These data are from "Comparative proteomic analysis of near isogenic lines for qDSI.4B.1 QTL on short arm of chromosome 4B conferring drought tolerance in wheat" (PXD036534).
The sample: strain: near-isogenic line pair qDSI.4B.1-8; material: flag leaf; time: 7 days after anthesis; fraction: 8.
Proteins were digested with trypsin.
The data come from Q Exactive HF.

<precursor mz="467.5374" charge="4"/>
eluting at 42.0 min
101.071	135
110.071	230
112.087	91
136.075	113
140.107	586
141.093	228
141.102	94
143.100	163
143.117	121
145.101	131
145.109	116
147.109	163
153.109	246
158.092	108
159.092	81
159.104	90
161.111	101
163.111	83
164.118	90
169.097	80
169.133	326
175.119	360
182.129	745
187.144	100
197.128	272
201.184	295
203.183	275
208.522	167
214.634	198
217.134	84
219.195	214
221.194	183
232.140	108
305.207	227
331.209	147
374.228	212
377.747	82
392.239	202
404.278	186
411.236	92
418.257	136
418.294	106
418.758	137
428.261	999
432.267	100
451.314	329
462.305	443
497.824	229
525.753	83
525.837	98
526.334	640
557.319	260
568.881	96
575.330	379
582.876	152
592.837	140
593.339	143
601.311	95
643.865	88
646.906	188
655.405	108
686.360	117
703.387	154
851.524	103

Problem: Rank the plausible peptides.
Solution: (itraq8)-SVK(itraq8)AGLQFPVGR (confidence 0.99)

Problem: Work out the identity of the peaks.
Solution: imm Q (101.071) | imm R-NH3 (112.087) | y1-NH3 (158.092) | y1 (175.119) | y4++ (214.634) | y2 (232.140) | y3 (331.209) | b1 (392.239) | y4-NH3 (411.236) | y4 (428.261) | b3++ (462.305) | b4++ (497.824) | b5++ (526.334) | y5 (575.330) | b6++ (582.876) | b7++ (646.906) | y6-NH3 (686.360) | y6 (703.387)

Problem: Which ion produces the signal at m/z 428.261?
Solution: m/z 428.261 is y4: the last 4 residues (PVGR), charge 1+.